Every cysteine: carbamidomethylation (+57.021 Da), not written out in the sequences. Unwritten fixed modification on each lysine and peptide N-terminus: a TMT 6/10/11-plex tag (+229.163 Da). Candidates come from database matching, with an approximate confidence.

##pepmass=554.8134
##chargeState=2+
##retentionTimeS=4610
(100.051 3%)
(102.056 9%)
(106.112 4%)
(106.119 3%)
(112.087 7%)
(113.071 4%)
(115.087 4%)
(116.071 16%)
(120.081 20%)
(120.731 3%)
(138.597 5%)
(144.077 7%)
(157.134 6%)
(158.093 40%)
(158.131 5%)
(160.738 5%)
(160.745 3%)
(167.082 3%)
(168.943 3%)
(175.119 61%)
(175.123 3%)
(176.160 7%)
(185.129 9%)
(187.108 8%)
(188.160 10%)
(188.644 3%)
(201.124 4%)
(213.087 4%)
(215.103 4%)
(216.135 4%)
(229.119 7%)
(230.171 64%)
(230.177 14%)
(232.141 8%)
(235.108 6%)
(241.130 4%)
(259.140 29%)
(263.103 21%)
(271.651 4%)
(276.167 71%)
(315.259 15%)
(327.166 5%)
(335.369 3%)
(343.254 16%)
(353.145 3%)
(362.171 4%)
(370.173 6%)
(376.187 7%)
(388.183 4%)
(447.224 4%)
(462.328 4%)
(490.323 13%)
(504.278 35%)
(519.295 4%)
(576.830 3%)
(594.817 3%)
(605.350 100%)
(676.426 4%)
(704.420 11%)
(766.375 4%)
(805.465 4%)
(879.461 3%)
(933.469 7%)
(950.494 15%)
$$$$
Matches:
* LFDVETR [high]
Elemental formula: C47[13C]4H82N11[15N]O15; Calculated mass: 1107.6127 Da; Bonds covered: 6 of 6; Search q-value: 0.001; Precursor neutral mass: 1107.612 Da; Residues the ladder does not order: none
Matched peaks:
175.119	y(1)
276.167	y(2)
504.278	y(4)
766.375	y(6)
343.254	b(1)
490.323	b(2)
605.350	b(3)
704.420	b(4)
158.093	y(1)-NH3
259.140	y(2)-NH3
388.183	y(3)-NH3
315.259	a(1)
462.328	a(2)
676.426	a(4)
187.108	internal DV-CO
201.124	internal VE-CO
215.103	internal DV
229.119	internal VE
235.108	internal FD-CO
263.103	internal FD
362.171	internal FDV
102.056	Imm-E
112.087	Imm-R-NH3
120.081	Imm-F
230.171	whole tag

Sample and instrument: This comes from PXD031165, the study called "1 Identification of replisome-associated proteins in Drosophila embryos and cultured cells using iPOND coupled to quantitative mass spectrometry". Species of origin: Drosophila melanogaster. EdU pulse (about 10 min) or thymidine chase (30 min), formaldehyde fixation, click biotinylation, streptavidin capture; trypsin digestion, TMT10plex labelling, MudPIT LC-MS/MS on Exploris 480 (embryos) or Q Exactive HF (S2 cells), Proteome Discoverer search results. Digest: trypsin. Method used for fragmentation: HCD.